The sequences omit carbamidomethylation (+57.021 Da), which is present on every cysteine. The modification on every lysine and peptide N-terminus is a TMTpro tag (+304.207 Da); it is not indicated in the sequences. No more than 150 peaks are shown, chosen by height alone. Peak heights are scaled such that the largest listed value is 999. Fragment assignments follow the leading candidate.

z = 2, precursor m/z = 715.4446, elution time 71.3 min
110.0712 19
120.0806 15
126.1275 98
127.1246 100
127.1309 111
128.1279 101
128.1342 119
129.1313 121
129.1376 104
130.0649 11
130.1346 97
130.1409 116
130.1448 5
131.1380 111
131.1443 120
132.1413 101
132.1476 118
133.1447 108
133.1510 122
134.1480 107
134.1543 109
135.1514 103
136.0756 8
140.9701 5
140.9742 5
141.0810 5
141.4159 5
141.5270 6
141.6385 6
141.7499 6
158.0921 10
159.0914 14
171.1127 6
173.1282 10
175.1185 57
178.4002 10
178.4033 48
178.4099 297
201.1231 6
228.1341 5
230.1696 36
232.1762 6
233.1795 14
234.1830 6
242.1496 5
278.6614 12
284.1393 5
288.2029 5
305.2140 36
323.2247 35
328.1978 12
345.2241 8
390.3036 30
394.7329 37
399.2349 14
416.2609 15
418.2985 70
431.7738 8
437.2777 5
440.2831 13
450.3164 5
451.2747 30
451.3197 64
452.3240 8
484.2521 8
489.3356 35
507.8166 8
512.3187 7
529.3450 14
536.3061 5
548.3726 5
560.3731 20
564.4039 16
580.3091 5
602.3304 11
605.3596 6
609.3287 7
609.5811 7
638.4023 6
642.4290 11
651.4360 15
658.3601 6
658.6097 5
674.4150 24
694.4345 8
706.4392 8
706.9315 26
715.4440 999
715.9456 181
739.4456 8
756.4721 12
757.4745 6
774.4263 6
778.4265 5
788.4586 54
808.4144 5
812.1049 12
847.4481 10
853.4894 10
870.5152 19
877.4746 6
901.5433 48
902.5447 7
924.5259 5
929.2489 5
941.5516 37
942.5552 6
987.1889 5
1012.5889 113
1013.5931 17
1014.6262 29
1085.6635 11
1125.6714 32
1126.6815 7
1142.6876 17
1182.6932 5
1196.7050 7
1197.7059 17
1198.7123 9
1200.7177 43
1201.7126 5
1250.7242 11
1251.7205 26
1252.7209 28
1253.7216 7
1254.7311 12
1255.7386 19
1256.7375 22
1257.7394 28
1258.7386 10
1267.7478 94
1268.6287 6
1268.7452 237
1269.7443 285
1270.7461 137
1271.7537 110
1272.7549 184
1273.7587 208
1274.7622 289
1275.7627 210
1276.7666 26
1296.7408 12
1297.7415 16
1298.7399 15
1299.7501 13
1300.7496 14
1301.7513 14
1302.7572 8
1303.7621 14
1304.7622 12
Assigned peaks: y1 +R = 175.1185 | y2 +L = 288.2029 | y3 +G = 345.2241 | y4 +A = 416.2609 | y5 +L = 529.3450 | y6 +L = 642.4290 | y7 +N = 756.4721 | y8 +N = 870.5152 | y9 +A = 941.5516 | y10 +A = 1012.5889 | b1 +L = 418.2985 | b2 +A = 489.3356 | b3 +A = 560.3731 | b4 +N = 674.4150 | b5 +N = 788.4586 | b6 +L = 901.5433 | b7 +L = 1014.6262 | b8 +A = 1085.6635 | b9 +G = 1142.6876 | y1-NH3 = 158.0921 | y3-NH3 = 328.1978 | y4-NH3 = 399.2349 | y5-NH3 = 512.3187 | y7-NH3 = 739.4456 | y8-NH3 = 853.4894 | y9-NH3 = 924.5259 | a1 = 390.3036 | prec-H2O 2+ = 706.4392 | prec-NH3 2+ = 706.9315 | prec 2+ = 715.4440 | int(LAG) = 242.1496 | whole tag = 305.2140 | reporter = 126.1275 | reporter = 127.1246 | reporter = 127.1309 | reporter = 128.1279 | reporter = 128.1342 | reporter = 129.1313 | reporter = 129.1376 | reporter = 130.1346 | reporter = 130.1409 | reporter = 130.1448 | reporter = 131.1380 | reporter = 131.1443 | reporter = 132.1413 | reporter = 132.1476 | reporter = 133.1447 | reporter = 133.1510 | reporter = 134.1480 | reporter = 134.1543 | reporter = 135.1514 | prec 2+ iso1 = 715.9456 | y7 iso1 = 757.4745 | b6 iso1 = 902.5447 | y9 iso1 = 942.5552 | y10 iso1 = 1013.5931
Candidate peptides:
* LAANNLLAGLR (firm, 99%)
Formula: C57[13C]7H113N17[15N]2O17
Calculated mass: 1428.8737 Da
Mass error: +0.6 ppm
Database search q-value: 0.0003
From protein: Glyoxylate reductase/hydroxypyruvate reductase (GRHPR, Q9UBQ7)
Neutral mass: 1428.875 Da
Specificity: one end was not made by the enzyme
Order not shown by the fragments: none

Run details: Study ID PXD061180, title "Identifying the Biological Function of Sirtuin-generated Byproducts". The biological source of the sample is Homo sapiens. The sample: strain: HCT116; material: cell lysate; extract: soluble fraction after 48-58 °C heat gradient; multiplexed treatments: water control, O-acetyl-ADP-ribose, ADP-ribose, nicotinamide, NAD, AMP (1 mM each). Protease for the digest: trypsin. Setup: Orbitrap Fusion Lumos, HCD.